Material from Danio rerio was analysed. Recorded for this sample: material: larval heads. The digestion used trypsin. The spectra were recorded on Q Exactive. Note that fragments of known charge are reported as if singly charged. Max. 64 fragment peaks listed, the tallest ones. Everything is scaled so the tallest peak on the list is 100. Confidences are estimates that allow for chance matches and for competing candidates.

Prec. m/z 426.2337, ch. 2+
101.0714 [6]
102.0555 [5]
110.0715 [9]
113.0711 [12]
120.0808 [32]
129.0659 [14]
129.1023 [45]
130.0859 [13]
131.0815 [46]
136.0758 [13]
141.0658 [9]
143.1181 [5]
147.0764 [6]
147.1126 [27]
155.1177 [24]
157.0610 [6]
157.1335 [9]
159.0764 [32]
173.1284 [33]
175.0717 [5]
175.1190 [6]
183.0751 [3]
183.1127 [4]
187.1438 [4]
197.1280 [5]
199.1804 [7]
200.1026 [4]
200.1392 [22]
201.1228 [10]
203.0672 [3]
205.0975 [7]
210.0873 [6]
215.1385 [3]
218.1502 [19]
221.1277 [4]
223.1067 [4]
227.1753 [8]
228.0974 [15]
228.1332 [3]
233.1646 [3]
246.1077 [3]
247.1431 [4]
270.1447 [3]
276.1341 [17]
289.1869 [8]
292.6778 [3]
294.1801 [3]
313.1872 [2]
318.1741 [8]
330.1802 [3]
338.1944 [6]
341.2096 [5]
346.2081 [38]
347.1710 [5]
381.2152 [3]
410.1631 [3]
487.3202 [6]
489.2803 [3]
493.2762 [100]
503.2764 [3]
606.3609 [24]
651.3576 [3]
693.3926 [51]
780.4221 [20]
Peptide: ASSIFGAAK (prob. 99%)
Mods: none; Elemental formula: C38H62N10O12; Monoisotopic mass: 850.4549 Da; Explained intensity: 73%; Bond coverage: 8 of 8; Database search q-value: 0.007; Species: Danio rerio
Assignments: 147.11: y1; 218.15: y2; 289.19: y3; 346.21: y4; 493.28: y5; 247.14: y5 2+; 606.36: y6; 693.39: y7; 780.42: y8; 159.08: b2; 246.11: b3; 129.10: y1-H2O; 130.09: y1-NH3; 200.14: y2-H2O; 201.12: y2-NH3; 338.19: y7-H2O 2+; 141.07: b2-H2O; 228.10: b3-H2O; 131.08: a2; 101.07: int GA-CO; 129.07: int GA; 147.08: int SS-CO; 157.06: int SS-H2O; 175.07: int SS; 200.10: int GAA; 205.10: int FG; 276.13: int FGA; 347.17: int FGAA; 120.08: immonium F